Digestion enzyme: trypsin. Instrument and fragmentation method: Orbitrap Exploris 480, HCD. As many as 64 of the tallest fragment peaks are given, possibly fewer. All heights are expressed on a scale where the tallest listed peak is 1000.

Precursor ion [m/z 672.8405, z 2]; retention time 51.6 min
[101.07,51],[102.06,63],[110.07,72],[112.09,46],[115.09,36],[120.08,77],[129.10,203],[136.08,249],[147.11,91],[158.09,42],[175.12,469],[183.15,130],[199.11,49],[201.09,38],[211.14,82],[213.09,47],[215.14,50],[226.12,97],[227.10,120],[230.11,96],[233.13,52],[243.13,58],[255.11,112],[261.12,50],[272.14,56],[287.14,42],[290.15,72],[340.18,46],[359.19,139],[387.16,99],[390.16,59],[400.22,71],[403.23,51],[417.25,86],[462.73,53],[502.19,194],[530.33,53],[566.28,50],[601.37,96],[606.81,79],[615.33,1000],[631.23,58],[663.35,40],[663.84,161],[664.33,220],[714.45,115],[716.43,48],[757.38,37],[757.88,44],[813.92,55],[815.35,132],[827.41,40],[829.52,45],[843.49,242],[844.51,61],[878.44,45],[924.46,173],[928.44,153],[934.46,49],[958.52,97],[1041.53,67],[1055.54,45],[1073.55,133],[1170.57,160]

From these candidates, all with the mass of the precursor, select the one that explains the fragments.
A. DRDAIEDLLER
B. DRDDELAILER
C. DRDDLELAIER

Select B (DRDDELAILER). b and y ions matched: 12 for A, 17 for B and 13 for C.

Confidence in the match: very strong, 99%
Annotated peaks: 102.06 imm(E) | 112.09 imm(R-NH3) | 158.09 y1-NH3 | 175.12 y1 | 255.11 b2-NH3 | 272.14 b2 | 287.14 y2-NH3 | 387.16 b3 | 400.22 y3-NH3 | 417.25 y3 | 502.19 b4 | 530.33 y4 | 601.37 y5 | 606.81 y10-NH3²⁺ | 615.33 y10²⁺ | 631.23 b5 | 663.84 p-H2O²⁺ | 664.33 p-NH3²⁺ | 714.45 y6 | 815.35 b7 | 843.49 y7 | 928.44 b8 | 958.52 y8 | 1041.53 b9 | 1055.54 y9-H2O | 1073.55 y9 | 1170.57 b10